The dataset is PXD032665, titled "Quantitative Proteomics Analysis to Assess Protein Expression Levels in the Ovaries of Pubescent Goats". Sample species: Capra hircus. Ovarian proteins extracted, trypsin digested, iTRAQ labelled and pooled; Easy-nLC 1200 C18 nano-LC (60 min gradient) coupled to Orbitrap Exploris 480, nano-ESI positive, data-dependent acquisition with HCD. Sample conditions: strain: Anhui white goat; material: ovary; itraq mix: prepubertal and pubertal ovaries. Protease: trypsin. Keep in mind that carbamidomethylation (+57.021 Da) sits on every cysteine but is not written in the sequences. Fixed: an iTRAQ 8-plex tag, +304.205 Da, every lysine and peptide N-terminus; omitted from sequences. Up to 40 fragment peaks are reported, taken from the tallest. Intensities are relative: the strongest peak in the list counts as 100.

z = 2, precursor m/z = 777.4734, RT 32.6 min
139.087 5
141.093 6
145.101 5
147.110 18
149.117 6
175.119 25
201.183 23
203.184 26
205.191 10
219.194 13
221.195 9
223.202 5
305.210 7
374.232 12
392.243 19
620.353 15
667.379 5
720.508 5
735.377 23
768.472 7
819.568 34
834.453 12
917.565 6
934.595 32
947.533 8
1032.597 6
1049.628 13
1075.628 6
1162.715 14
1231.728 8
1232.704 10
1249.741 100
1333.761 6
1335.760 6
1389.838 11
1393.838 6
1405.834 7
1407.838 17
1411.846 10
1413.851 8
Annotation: 175.12 [y1] | 720.51 [y3] | 819.57 [y4] | 934.60 [y5] | 1049.63 [y6] | 1162.72 [y7] | 392.24 [b1] | 620.35 [b3] | 735.38 [b4] | 834.45 [b5] | 947.53 [b6] | 917.57 [y5-NH3] | 1032.60 [y6-NH3] | 768.47 [precursor-H2O²⁺] | 305.21 [cleaved tag]
Match: SLDDVIKR
Posterior probability: 99%
Modified residues: only the fixed ones
Precursor mass error: -4.9 ppm
Matched intensity: 40%
Observed mass: 1552.932 Da